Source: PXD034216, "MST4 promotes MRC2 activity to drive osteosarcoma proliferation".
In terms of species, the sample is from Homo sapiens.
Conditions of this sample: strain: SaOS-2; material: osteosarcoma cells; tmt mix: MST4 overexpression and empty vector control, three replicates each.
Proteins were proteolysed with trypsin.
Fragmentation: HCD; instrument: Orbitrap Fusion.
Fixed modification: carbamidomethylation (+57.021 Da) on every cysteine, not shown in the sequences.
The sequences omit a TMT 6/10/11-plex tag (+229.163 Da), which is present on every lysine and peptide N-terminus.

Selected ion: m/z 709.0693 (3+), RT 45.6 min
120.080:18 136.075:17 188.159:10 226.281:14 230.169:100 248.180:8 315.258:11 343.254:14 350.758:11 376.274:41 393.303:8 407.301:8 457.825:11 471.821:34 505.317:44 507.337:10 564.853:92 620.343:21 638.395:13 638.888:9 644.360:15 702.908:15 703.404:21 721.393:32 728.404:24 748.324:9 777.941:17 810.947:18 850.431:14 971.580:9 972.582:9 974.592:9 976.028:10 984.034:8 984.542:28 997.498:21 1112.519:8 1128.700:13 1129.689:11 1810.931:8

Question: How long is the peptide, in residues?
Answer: A total of 12 residues.

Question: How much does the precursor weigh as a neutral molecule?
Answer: That works out to 2124.186 Da: (m/z − 1.00728) × 3.

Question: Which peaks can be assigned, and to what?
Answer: 376.274 -> y(1), 505.317 -> y(2), 620.343 -> y(3), 721.393 -> y(4), 850.431 -> y(5), 997.498 -> y(6), 1112.519 -> y(7), 343.254 -> b(1), 350.758 -> b(2)(2+), 407.301 -> b(3)(2+), 471.821 -> b(4)(2+), 507.337 -> b(5)(2+), 1128.700 -> b(6), 564.853 -> b(6)(2+), 702.908 -> b(8)(2+), 810.947 -> b(10)(2+), 315.258 -> a(1), 120.080 -> immonium F, 230.169 -> intact tag, 703.404 -> b(8)(2+) 13C

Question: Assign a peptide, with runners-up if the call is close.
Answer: IKLEADFETDEK - 0.99

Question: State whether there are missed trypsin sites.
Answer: 1, C-terminal to K2.

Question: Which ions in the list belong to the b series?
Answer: b1, b2, b3, b4, b5, b6, b8 and b10.